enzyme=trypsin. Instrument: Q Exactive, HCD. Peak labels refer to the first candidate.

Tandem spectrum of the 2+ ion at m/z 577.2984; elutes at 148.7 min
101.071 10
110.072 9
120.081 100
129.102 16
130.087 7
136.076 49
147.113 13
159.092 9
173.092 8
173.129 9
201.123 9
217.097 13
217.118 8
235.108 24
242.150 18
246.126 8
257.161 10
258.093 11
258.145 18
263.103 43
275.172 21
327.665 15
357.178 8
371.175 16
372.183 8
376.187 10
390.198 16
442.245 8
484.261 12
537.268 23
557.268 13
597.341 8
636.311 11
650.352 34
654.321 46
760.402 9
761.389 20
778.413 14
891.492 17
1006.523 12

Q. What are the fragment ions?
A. 120.08: immonium F | 263.10: b(2) | 650.35: y(5) | 235.11: a(2) | 537.27: y(4) | 275.17: y(2) | 761.39: y(6)-NH3 | 258.15: y(2)-NH3 | 242.15: internal-LQ | 891.49: y(7) | 129.10: y(1)-H2O | 390.20: y(3) | 778.41: y(6) | 147.11: y(1) | 1006.52: y(8) | 376.19: b(3) | 101.07: immonium Q | 257.16: y(2)-H2O | 760.40: y(6)-H2O | 357.18: internal-DLQ | 130.09: y(1)-NH3

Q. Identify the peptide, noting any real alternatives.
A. FDLQLFDQK
Confidence: confident, 99%

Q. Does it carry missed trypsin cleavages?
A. None present.

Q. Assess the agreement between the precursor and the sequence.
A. The theoretical value, m/z 577.2980, yields a relative error of +0.6 ppm.

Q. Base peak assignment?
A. Ion immonium F is the peak at m/z 120.081: the immonium ion of phenylalanine.

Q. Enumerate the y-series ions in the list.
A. y1, y2, y3, y4, y5, y6, y7 and y8.